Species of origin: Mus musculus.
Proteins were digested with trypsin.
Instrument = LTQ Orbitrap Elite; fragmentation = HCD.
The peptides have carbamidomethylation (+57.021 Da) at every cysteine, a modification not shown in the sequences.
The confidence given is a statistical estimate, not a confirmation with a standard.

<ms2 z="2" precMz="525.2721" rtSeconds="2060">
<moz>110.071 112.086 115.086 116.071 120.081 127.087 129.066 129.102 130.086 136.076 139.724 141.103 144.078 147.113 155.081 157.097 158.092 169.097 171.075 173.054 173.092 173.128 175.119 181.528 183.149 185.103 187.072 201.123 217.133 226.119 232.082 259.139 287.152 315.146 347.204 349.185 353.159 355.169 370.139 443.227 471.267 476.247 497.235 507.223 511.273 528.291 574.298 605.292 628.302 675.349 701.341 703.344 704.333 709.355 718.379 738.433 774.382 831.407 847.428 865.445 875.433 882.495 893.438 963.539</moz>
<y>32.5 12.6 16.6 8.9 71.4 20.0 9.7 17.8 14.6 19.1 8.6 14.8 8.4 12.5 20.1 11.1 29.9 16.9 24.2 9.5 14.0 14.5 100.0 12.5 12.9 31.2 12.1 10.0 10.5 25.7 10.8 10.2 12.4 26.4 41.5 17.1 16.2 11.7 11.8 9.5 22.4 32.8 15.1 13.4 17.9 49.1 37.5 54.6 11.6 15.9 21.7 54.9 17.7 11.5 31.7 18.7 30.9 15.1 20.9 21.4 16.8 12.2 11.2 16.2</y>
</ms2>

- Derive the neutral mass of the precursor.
  It is 1048.530 Da, since (m/z − 1.00728) × 2 gives that value.

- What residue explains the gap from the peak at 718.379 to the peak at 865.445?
  The residue mass of phenylalanine (F) is 147.068, which matches the gap of 147.066.

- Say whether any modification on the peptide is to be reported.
  Yes. Reportable: formylation on the N-terminus.

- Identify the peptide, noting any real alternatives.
  [Formyl]-RFLEEATR
Estimated confidence: fairly confident

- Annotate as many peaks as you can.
  175.119 -> y1; 120.081 -> immonium F; 703.344 -> b5; 605.292 -> y5; 347.204 -> y3; 574.298 -> b4; 476.247 -> y4; 718.379 -> y6; 185.103 -> b1; 774.382 -> b6; 158.092 -> y1-NH3; 315.146 -> b2-NH3; 701.341 -> y6-NH3; 865.445 -> y7; 847.428 -> y7-H2O; 155.081 -> internal-AT-H2O; 875.433 -> b7; 675.349 -> a5; 173.092 -> internal-AT; 112.086 -> immonium R-NH3; 259.139 -> y2-NH3